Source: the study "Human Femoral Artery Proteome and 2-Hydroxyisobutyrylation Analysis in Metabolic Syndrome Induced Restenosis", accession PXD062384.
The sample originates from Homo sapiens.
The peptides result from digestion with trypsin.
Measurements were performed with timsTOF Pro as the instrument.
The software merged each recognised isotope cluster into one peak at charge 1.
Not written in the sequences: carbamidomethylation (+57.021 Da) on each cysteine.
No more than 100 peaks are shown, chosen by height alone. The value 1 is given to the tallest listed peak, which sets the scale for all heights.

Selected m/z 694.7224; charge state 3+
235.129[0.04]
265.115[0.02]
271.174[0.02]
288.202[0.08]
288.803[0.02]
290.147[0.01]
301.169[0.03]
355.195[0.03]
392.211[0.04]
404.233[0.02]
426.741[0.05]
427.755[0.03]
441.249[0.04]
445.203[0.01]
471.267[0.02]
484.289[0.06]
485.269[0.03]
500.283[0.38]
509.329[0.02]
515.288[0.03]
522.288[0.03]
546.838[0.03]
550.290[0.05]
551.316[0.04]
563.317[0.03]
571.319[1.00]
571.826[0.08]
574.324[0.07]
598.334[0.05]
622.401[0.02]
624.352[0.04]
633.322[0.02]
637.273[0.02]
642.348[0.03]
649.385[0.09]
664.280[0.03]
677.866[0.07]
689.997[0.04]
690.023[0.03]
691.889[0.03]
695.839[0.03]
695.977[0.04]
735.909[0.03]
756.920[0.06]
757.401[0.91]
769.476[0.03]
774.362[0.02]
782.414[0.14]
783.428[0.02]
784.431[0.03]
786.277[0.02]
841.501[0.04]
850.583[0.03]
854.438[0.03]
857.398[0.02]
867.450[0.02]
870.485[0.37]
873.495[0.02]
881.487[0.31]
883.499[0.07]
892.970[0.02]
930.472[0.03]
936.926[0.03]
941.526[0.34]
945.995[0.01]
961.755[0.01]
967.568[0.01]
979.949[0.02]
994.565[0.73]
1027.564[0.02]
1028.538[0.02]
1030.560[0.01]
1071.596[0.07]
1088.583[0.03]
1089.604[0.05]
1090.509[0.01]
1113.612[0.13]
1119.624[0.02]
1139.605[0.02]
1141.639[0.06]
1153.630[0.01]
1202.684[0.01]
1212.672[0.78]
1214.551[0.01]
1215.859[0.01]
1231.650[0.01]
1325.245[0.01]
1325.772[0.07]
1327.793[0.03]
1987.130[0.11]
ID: IRPAADTGVLFALWAPDLR (0.99)
PTMs: none; Chemical formula: C97H152N26O25; Monoisotopic mass: 2081.1422 Da; Error: +1.5 ppm; Matched intensity: 71%; Bond coverage: 11 of 18; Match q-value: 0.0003; Taxon: Homo sapiens; Observed mass: 2081.145 Da; Residues the ladder does not order: I1-A5, T7-G8, P16-D17, L18-R19
Ion assignments:
271.174  y2-NH3
288.202  y2
426.741  y7-H2O++
441.249  b9++
471.267  y8++
500.283  y4
509.329  b5
571.319  y5
598.334  b12-NH3++
624.352  b6
757.401  y6
782.414  b8
783.428  b15-NH3++
870.485  y7
881.487  b9
941.526  y8
945.995  b18-NH3++
994.565  b10
1088.583  y9
1141.639  b11
1212.672  b12
1325.772  b13